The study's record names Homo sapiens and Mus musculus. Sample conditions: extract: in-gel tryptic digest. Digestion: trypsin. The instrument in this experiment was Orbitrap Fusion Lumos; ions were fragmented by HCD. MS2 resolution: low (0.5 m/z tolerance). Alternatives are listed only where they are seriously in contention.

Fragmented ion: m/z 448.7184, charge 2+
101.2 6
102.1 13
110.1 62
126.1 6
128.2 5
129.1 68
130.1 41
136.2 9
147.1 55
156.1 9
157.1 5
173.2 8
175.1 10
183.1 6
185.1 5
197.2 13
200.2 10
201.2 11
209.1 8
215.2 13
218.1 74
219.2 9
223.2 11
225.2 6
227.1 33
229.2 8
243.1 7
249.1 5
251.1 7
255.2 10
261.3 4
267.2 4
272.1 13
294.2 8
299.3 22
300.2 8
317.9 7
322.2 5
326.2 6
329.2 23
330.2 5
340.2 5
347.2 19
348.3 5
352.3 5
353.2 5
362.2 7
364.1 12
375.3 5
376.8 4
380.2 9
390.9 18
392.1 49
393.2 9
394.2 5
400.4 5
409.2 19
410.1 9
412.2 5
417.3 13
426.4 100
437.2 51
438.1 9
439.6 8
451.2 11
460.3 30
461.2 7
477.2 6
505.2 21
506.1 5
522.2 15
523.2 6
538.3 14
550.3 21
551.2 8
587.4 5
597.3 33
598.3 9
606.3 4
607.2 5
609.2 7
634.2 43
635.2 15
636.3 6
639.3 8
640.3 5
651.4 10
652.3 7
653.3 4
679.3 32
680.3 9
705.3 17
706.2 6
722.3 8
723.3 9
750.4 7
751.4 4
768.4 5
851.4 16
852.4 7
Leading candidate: C(nem)AHIEAK [90%]
Modified residues: N-ethylmaleimide on C1; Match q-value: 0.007; Precursor neutral mass: 895.422 Da; Order not shown by the fragments: C1-A2
Marked peaks: 218.1 y2+ | 129.1 y1-H2O+ | 110.1 Imm-H | 147.1 y1+ | 437.2 b3+ | 597.3 y5+ | 679.3 b5+ | 460.3 y4+ | 329.2 y3-H2O+ | 299.3 y5++ | 550.3 b4+ | 347.2 y3+ | 409.2 a3+ | 272.1 a2+ | 201.2 a1+ or y2-NH3+ | 200.2 y2-H2O+ | 651.4 y6-NH3+ or a5+ | 680.3 b5+ M+1 | 598.3 y5+ M+1 | 438.1 b3+ M+1 | 300.2 b2+ | 722.3 a6+ | 551.2 b4+ M+1 | 750.4 b6+ | 461.2 y4+ M+1 | 751.4 b6+ M+1